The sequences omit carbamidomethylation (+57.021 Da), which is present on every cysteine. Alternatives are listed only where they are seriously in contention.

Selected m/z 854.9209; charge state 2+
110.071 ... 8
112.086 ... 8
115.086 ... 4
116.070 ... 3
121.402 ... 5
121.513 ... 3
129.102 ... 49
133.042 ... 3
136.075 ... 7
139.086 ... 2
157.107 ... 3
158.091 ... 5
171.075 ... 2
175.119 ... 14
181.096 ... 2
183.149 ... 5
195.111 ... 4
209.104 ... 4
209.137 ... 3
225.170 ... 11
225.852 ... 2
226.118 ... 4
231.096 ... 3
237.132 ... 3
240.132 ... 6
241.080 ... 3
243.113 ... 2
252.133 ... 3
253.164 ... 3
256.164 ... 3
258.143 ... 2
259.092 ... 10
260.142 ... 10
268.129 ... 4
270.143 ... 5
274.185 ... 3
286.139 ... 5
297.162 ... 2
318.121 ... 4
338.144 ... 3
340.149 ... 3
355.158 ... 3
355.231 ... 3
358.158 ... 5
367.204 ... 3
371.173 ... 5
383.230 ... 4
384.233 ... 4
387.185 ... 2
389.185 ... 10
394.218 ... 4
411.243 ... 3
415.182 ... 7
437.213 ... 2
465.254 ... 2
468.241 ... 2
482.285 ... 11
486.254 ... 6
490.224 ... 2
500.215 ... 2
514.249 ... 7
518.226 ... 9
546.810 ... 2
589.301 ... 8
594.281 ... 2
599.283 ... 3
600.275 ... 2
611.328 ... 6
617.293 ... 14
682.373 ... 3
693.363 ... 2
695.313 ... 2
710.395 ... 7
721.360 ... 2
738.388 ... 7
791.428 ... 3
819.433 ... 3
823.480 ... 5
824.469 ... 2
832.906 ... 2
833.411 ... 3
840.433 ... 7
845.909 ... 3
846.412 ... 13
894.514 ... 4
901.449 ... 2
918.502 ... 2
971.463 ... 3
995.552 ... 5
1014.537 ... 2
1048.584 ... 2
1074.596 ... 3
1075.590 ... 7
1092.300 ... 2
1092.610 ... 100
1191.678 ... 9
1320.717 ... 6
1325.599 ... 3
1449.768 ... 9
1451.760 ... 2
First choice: RLNPQEYLTSTACR
Confidence: more likely than not, 70%
Neutral mass: 1707.827 Da
Fragment ions: 112.086 -> imm R-17, 133.042 -> imm C(cam), 136.075 -> imm Y, 157.107 -> y1-18, 158.091 -> y1-17, 175.119 -> y1, 253.164 -> b2-17, 318.121 -> y2-17, 367.204 -> b3-17, 384.233 -> b3, 695.313 -> y6, 710.395 -> a6, 721.360 -> b6-17, 738.388 -> b6, 845.909 -> precursor-18^2, 846.412 -> precursor-17^2, 901.449 -> b7, 971.463 -> y8, 1014.537 -> b8, 1325.599 -> y11

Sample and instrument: The sample is from Homo sapiens. Experimental condition: strain: Expi293F; material: purified recombinant PBAF complex bound to acetylated nucleosome; treatment: DSS cross-linking with ADP-BeF3. The digestion used trypsin. Instrument: Q Exactive; fragmentation: HCD.